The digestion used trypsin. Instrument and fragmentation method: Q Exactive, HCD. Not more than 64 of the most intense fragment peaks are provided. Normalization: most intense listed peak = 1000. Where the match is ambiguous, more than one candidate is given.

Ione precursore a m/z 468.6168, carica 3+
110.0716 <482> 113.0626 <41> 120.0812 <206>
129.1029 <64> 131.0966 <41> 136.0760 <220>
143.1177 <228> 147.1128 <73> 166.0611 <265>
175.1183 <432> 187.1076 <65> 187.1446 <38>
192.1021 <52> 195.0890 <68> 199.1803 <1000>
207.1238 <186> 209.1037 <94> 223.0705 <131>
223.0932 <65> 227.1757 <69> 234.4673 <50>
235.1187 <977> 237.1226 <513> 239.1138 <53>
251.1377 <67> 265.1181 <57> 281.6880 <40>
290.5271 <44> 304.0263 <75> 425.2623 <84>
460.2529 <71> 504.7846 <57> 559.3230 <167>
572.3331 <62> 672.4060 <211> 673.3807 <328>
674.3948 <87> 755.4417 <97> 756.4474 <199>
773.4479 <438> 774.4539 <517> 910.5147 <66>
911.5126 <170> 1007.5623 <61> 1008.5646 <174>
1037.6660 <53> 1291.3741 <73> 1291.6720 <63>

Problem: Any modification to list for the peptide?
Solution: None.

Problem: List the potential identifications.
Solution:
1. LIGIPHTIVLGDR | 99%

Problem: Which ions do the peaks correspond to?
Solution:
- 110.0716: imm. H
- 175.1183: y1
- 199.1803: a2
- 227.1757: b2
- 460.2529: y4
- 559.3230: y5
- 672.4060: y6
- 755.4417: y7-18
- 773.4479: y7
- 910.5147: y8
- 1007.5623: y9